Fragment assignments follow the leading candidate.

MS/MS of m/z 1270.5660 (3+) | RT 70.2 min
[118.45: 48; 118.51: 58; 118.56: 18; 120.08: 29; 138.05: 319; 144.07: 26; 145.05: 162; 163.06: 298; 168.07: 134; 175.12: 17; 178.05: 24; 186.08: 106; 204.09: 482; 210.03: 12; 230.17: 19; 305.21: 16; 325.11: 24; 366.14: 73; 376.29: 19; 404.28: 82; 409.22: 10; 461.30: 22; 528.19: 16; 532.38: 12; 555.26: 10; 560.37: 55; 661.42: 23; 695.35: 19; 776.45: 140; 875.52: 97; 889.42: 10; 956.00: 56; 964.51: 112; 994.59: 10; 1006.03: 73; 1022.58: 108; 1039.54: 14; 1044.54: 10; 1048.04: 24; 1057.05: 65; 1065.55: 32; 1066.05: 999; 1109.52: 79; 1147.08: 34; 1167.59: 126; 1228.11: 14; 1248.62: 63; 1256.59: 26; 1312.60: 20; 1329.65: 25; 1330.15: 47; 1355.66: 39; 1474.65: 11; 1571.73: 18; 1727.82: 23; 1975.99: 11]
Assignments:
| m/z | ion |
|---|---|
| 175.12 | y1 |
| 409.22 | y3 |
| 695.35 | y6 |
| 404.28 | b1 |
| 461.30 | b2 |
| 560.37 | b3 |
| 661.42 | b4 |
| 776.45 | b5 |
| 875.52 | b6 |
| 1022.58 | b7 |
| 889.42 | y8-NH3 |
| 376.29 | a1 |
| 532.38 | a3 |
| 994.59 | a7 |
| 138.05 | oxonium HexNAc fragment |
| 144.07 | oxonium HexNAc fragment |
| 168.07 | oxonium HexNAc-2H2O |
| 186.08 | oxonium HexNAc-H2O |
| 204.09 | oxonium HexNAc |
| 366.14 | oxonium HexHexNAc |
| 528.19 | oxonium Hex2HexNAc |
| 964.51 | Y0++ |
| 1066.05 | Y1++ |
| 1167.59 | Y2++ |
| 1248.62 | Y3++ |
| 1329.65 | Y4++ |
| 120.08 | imm. F |
| 305.21 | intact tag |
| 1330.15 | Y4++ 13C |
First choice: (tmtpro)-VGVTDVFPNGTQFSR, glycosylated (about 1882 Da of glycan, composition uncertain)
Estimated confidence: 90%

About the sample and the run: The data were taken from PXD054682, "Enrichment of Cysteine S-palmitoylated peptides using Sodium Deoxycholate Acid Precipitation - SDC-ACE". The study covers Acyrthosiphon pisum and Mus musculus. Carbonate membrane enrichment, NEM blocking of free cysteines, Lys-C/trypsin digestion, TMTpro labelling, SDC acid precipitation, DTT de-palmitoylation and iodoacetamide alkylation, high-pH RP fractionation into 20 fractions; nanoLC C18, Orbitrap Exploris 480, HCD. The proteins underwent trypsin digestion. Precursors were fragmented using HCD.